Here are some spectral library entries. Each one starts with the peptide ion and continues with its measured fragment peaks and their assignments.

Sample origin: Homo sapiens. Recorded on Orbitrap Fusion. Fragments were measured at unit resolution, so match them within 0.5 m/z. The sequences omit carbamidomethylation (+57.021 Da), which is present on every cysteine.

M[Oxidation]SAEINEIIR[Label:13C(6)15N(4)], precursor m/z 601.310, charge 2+
120.09 258 a1
129.09 304
137.12 175
143.08 128
147.08 115
155.02 193
159.02 112
173.11 238
185.10 665 y1
197.11 116
201.09 176
207.06 205 a2
213.14 999
214.12 149
226.11 116
227.10 190
233.10 150
235.07 442 b2
242.12 125
244.04 136
270.07 123
281.15 125 y2-NH3
298.17 194 y2
306.10 185 b3
326.19 590
327.16 116
363.16 107
381.19 173
389.73 233
398.15 125
411.27 162 y3
501.28 190
517.29 155
540.31 140 y4
596.33 131
624.29 167
628.29 170
637.37 213 y5-NH3
638.31 187
642.41 112
643.33 128
654.35 579 y5
655.34 211 y5 iso1
661.29 146
681.31 120
761.31 109
767.44 504 y6
768.43 210 y6 iso1
774.32 112 b7-NH3
778.34 821
779.35 306
878.46 108 y7-H2O
896.53 458 y7
897.46 229 y7 iso1
941.44 175
943.47 118
960.47 159
967.48 447 y8
968.50 233 y8 iso1
969.46 113
1054.53 210 y9
1055.51 141 y9 iso1
1064.50 167
1065.53 117
Conf.: 99%